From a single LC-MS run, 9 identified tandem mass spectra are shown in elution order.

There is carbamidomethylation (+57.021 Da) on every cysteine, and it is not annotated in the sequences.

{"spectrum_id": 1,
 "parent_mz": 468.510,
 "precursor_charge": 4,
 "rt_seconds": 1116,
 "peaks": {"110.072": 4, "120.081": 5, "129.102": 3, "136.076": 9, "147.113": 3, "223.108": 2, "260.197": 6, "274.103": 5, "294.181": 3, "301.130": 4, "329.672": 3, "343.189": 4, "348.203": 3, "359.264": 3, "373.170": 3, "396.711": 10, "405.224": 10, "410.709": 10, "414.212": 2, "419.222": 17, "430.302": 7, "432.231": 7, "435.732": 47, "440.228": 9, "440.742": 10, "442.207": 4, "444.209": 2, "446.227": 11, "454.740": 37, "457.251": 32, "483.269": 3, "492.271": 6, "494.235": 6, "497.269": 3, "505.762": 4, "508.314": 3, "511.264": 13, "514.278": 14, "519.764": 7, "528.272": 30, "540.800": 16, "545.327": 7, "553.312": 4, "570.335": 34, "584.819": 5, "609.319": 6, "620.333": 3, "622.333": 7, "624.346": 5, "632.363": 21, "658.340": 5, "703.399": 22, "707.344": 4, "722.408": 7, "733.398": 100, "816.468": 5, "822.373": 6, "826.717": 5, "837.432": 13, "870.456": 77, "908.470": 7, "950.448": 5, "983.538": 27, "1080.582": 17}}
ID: KLAHSYHAFLASDAVIK (very strong, 99%)
Explained intensity: 31%
Backbone bonds with an ion: 10 of 16
Stretches of unproven order: K1-H7
What each peak is: 110.072: imm(H) | 120.081: imm(F) | 129.102: y1-H2O | 136.076: imm(Y) | 147.113: y1 | 260.197: y2 | 274.103: internal ASD | 359.264: y3 | 373.170: internal SDAV | 410.709: b7-NH3(2+) | 419.222: b7(2+) | 430.302: y4 | 446.227: b8-NH3(2+) | 454.740: b8(2+) | 519.764: b9-NH3(2+) | 528.272: b9(2+) | 545.327: y5 | 584.819: b10(2+) | 620.333: b11(2+) | 624.346: parent(3+) | 632.363: y6 | 703.399: y7 | 837.432: b7 | 908.470: b8

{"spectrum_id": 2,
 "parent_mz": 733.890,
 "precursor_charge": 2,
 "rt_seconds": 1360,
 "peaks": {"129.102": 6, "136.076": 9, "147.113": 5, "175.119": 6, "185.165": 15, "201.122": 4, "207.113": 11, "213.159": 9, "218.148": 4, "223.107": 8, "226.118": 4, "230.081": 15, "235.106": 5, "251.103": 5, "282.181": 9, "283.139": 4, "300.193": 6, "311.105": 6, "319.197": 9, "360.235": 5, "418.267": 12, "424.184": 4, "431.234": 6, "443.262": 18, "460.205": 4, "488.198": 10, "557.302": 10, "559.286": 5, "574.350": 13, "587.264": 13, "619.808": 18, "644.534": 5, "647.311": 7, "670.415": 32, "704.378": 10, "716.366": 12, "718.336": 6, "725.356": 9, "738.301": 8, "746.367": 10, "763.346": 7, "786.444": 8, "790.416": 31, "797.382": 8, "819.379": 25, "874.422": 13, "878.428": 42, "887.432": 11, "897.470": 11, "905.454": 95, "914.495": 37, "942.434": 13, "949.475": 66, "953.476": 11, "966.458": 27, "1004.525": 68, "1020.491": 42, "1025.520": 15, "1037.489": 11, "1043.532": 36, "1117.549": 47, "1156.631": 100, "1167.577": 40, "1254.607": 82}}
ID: VLSYVDSEGVVTAK (very strong, 99%)
Explained intensity: 36%
Backbone bonds with an ion: 10 of 13
Stretches of unproven order: V1-L2, S7-E8, G9-V10
What each peak is: 129.102: y1-H2O | 136.076: imm(Y) | 147.113: y1 | 185.165: a2 | 201.122: y2-NH3 | 213.159: b2 | 218.148: y2 | 282.181: b3-H2O | 300.193: b3 | 319.197: y3 | 418.267: y4 | 574.350: y6 | 746.367: b7-H2O | 790.416: y8 | 887.432: y9-H2O | 905.454: y9 | 1004.525: y10 | 1167.577: y11 | 1254.607: y12

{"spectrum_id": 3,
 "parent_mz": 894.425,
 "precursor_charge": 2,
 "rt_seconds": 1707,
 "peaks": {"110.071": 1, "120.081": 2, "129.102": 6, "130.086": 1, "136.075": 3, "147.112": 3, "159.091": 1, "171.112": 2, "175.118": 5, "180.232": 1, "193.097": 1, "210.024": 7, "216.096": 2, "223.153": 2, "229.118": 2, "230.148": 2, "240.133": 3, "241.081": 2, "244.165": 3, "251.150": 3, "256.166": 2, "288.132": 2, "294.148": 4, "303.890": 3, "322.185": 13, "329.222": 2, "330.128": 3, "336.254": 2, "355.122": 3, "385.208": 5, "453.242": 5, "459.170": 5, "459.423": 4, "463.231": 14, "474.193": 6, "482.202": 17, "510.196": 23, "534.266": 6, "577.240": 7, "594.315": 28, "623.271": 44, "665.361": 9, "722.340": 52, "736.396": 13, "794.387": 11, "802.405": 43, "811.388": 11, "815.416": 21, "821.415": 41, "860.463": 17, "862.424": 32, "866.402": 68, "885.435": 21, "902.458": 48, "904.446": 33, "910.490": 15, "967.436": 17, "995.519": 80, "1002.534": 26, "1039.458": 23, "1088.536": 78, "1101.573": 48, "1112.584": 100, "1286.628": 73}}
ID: DAEGHLVVTPFNDVM(+15.99)K (strong, 90%)
Explained intensity: 33%
Backbone bonds with an ion: 7 of 15
Stretches of unproven order: D1-H5, P10-V14
What each peak is: 110.071: imm(H) | 120.081: imm(F) | 129.102: y1-H2O | 130.086: y1-NH3 | 147.112: y1 | 230.148: y2-CH4SO | 294.148: y2 | 355.122: b4-H2O | 474.193: internal PFND | 510.196: b5 | 623.271: b6 | 722.340: b7 | 802.405: y7-CH4SO | 821.415: b8 | 866.402: y7 | 885.435: parent-H2O(2+) | 904.446: b9-H2O | 967.436: y8

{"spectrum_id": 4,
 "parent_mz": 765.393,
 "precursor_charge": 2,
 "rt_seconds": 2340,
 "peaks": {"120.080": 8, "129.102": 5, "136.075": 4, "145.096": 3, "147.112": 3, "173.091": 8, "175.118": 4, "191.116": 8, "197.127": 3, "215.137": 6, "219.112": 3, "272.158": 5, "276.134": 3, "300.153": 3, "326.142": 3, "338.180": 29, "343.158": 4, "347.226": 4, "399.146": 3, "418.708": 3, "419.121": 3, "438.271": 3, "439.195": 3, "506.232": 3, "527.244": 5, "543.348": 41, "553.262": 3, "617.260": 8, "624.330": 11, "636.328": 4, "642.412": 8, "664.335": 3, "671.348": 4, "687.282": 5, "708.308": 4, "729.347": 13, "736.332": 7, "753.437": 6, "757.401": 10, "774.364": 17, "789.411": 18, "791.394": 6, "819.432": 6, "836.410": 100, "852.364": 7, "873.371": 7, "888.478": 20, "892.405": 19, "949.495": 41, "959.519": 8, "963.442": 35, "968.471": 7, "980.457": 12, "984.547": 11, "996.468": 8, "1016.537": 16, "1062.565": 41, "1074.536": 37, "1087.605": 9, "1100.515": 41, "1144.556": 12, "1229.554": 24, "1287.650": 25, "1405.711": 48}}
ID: ELGMDDVQVPVLSK (strong, 90%)
Explained intensity: 13%
Backbone bonds with an ion: 6 of 13
Stretches of unproven order: E1-L2, M4-Q8, P10-V11, L12-S13
What each peak is: 129.102: y1-H2O | 147.112: y1 | 215.137: a2 | 272.158: a3 | 300.153: b3 | 347.226: y3 | 543.348: y5 | 642.412: y6 | 753.437: y7-NH3 | 1287.650: y12

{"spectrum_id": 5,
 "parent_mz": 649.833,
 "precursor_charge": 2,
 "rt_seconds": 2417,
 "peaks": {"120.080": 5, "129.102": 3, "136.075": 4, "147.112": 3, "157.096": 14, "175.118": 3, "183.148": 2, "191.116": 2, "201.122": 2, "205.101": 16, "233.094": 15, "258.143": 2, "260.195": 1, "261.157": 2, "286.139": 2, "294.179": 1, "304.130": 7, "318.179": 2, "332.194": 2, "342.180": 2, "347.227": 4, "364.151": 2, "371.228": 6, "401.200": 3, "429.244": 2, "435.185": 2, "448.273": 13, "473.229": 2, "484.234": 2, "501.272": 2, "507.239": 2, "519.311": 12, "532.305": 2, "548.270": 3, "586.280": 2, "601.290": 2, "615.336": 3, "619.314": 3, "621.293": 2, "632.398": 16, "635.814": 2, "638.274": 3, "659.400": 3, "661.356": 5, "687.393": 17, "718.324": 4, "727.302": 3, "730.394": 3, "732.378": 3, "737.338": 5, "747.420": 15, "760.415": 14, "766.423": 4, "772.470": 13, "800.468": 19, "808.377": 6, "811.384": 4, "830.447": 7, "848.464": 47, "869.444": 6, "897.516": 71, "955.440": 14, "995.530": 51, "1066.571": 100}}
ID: TMAFTDLATSLK (very strong, 99%)
Explained intensity: 54%
Backbone bonds with an ion: 10 of 11
Stretches of unproven order: T1-M2
What each peak is: 120.080: imm(F) | 129.102: y1-H2O | 147.112: y1 | 201.122: internal SL | 205.101: a2 | 233.094: b2 | 260.195: y2 | 304.130: b3 | 347.227: y3 | 364.151: internal FTD | 401.200: internal TDLA | 435.185: internal AFTD | 448.273: y4 | 519.311: y5 | 632.398: y6 | 730.394: y7-NH3 | 747.420: y7 | 848.464: y8 | 995.530: y9 | 1066.571: y10

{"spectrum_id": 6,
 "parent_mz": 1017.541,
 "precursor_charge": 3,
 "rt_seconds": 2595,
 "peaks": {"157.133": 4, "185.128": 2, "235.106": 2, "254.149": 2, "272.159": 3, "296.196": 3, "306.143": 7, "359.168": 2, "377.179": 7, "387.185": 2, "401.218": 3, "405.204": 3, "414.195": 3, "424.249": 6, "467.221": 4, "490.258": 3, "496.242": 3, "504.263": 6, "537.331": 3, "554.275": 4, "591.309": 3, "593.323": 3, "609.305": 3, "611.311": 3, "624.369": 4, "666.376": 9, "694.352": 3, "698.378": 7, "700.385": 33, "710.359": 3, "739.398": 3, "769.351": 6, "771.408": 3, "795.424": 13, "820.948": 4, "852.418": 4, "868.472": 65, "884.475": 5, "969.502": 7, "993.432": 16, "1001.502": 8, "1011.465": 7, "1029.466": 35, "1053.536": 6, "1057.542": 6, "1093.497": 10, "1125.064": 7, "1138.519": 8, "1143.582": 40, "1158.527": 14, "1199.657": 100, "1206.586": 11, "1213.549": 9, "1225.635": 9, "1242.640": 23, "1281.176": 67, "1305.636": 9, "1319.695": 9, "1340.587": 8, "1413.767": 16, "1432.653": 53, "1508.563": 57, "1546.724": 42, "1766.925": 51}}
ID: AISFAPVVQLEEPKEAVVSSTPAPVVEEK (strong, 90%)
Explained intensity: 42%
Backbone bonds with an ion: 12 of 28
Stretches of unproven order: A1-I2, F4-A5, P6-E12, P13-K14, E15-V17, P22-A23, P24-V25, E27-K29
What each peak is: 157.133: a2 | 185.128: b2 | 254.149: b3-H2O | 272.159: b3 | 296.196: internal PVV | 306.143: internal SFA | 387.185: y3-H2O | 401.218: b4-H2O | 405.204: y3 | 490.258: b5 | 504.263: y4 | 554.275: internal PVVEE | 593.323: internal PAPVVE | 624.369: internal PKEAVV | 666.376: internal PVVQLE | 698.378: y14-NH3(2+) | 700.385: y6 | 771.408: y15(2+) | 868.472: y8 | 969.502: y9 | 1125.064: y21-NH3(2+) | 1143.582: y11 | 1225.635: y12-NH3 | 1242.640: y12 | 1281.176: y24(2+) | 1766.925: y17

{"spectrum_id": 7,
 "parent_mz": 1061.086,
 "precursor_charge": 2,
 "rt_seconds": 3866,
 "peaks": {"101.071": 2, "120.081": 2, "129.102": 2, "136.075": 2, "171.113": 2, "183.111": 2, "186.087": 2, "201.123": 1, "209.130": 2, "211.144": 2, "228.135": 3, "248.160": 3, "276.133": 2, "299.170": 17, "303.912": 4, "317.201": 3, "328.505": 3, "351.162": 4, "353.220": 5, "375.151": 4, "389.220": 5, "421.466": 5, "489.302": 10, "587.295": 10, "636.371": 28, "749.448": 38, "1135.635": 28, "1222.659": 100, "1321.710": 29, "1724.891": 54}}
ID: LGQVGTMLVSSEAVIFQLTK (strong, 90%)
Explained intensity: 67%
Backbone bonds with an ion: 8 of 19
Stretches of unproven order: L1-G2, V4-V9, S11-V14, Q17-L18, T19-K20
What each peak is: 101.071: imm(Q) | 120.081: imm(F) | 129.102: y1-H2O | 171.113: b2 | 186.087: internal GQ | 228.135: internal QV | 248.160: y2 | 276.133: internal FQ | 299.170: b3 | 375.151: internal SSEA | 389.220: internal IFQ | 489.302: y4 | 636.371: y5 | 749.448: y6 | 1135.635: y10 | 1222.659: y11

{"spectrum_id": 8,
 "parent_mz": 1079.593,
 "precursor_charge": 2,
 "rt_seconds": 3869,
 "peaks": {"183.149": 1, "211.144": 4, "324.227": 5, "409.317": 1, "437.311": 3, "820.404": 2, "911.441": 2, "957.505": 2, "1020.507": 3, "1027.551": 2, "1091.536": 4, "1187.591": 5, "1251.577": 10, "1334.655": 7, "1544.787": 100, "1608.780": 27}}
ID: LLPLLPLFCASLTQM(+15.99)PTAR (strong, 90%)
Explained intensity: 93%
Backbone bonds with an ion: 7 of 18
Stretches of unproven order: L1-P3, P6-F8, S11-L12, T13-R19
What each peak is: 324.227: b3 | 409.317: a4 | 437.311: b4 | 820.404: y7 | 957.505: y17-H2O(2+) | 1020.507: y9 | 1027.551: y10-CH4SO | 1091.536: y10 | 1251.577: y11 | 1334.655: y12-CH4SO | 1544.787: y14-CH4SO | 1608.780: y14

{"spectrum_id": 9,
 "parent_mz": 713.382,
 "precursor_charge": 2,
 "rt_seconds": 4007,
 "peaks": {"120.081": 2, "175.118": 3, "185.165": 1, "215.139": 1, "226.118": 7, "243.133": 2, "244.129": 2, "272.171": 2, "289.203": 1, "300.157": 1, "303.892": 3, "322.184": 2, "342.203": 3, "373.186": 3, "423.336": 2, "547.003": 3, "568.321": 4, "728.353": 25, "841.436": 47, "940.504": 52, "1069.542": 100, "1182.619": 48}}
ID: GSVLEVLCVFFR (very strong, 99%)
Explained intensity: 95%
Backbone bonds with an ion: 8 of 11
Stretches of unproven order: G1-V3, V9-F10
What each peak is: 120.081: imm(F) | 175.118: y1 | 215.139: internal LE-CO | 226.118: b3-H2O | 243.133: internal LE | 244.129: b3 | 322.184: y2 | 342.203: internal VLE | 373.186: internal VLC | 568.321: y4 | 728.353: y5 | 841.436: y6 | 940.504: y7 | 1069.542: y8 | 1182.619: y9

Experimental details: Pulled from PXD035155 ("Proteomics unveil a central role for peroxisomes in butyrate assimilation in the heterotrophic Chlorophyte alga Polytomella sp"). Organism of origin: Polytomella sp. SAG 198.80. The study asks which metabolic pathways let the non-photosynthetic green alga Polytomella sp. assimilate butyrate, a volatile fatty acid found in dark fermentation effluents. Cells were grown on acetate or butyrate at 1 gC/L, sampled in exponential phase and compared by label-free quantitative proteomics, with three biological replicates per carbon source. Protease for the digest: trypsin. Spectra from Q Exactive HF.